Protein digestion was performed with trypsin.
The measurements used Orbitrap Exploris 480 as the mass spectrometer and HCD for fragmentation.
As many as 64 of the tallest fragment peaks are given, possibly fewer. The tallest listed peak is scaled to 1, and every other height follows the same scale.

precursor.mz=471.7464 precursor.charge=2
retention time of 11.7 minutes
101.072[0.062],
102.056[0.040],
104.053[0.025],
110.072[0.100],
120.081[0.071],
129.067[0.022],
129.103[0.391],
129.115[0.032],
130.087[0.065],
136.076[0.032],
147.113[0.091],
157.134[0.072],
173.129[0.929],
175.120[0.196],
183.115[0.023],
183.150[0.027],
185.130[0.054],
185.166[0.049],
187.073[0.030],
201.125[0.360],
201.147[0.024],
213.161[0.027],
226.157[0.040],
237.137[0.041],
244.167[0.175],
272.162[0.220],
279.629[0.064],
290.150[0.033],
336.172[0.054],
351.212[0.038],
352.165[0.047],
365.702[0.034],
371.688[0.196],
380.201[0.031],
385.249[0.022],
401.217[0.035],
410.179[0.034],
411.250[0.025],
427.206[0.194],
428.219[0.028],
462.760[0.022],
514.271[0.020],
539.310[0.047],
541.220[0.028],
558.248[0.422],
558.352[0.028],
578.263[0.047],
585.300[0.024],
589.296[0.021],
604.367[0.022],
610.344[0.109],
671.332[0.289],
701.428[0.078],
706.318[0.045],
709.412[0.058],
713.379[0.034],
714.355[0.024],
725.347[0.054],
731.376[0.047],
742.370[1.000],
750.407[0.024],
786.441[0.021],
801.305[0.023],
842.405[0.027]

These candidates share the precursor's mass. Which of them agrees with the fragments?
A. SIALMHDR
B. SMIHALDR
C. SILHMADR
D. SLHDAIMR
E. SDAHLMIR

Candidate A: SIALMHDR. Matches (b and y ions) = 12 for A, 2 for B, 5 for C, 4 for D and 1 for E.

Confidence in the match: high, 99%
Fragment matches: y6 742.370; a2 173.129; y4 558.248; b2 201.125; y5 671.332; b3 272.162; y6^2 371.688; y1 175.120; y3 427.206; a3 244.167; imm. H 110.072; int IA-CO 157.134; y4^2 279.629; y6-NH3 725.347; int IA 185.130; y5^2 336.172; y3-NH3 410.179; y2 290.150; imm. R 129.115; y4-NH3 541.220; imm. M 104.053; b2-H2O 183.115; b4 385.249
Looks chimeric with: HVDPEQVAQHVR (3+), giving b2 237.137; b3 352.165; y3 411.250; y4 539.310; b5 578.263; y5 610.344; b6 706.318; y6 709.412